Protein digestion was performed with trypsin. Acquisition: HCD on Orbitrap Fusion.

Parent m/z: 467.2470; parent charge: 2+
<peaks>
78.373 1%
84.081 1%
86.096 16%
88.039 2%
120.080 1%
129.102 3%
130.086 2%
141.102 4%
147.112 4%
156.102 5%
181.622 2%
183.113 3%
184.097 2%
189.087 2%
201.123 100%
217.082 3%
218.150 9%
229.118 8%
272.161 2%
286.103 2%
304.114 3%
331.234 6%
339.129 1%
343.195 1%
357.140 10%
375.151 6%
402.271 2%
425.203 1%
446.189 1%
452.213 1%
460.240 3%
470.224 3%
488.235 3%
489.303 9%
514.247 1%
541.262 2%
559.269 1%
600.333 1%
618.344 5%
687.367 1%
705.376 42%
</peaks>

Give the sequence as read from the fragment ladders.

The precursor at m/z 467.2470 with charge 2+ has a neutral mass of 932.479 Da.

Beginning at water plus a proton (19.018), read the y ions from the C-terminus:
y1 147.112: +128.094 = K
y2 218.150: +71.038 = A
y3 331.234: +113.084 = L/I
y4 402.271: +71.037 = A
y5 489.303: +87.032 = S
y6 618.344: +129.041 = E
y7 705.376: +87.032 = S
Mass difference, last y ion to MH+: 228.11 = tentatively D + L/I, or E + V, or M + P, order unknown

Reading, N- to C-terminus: <gap 228.11>SESALAK (unresolved stretches are given as masses). L = Leu or Ile.

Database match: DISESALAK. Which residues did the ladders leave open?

228.11 = DI (calculated 228.111)
Peptide mass: 932.481 Da (calculated).

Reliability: confident, 99%
Ion assignments:
a2 201.123
y7 705.376
L/I immonium 86.096
y2 218.150
y5 489.303
b2 229.118
int(SESA) 375.151
y3 331.234
y6 618.344
y1 147.112
y1-18 129.102
int(SE) 217.082
int(SES) 304.114
int(SES-18) 286.103
y4 402.271
int(SAL) 272.161
a1 88.039
y1-17 130.086
int(SE-28) 189.087
y7-18 687.367
int(SALA) 343.195
K-17 immonium 84.081
y6-18 600.333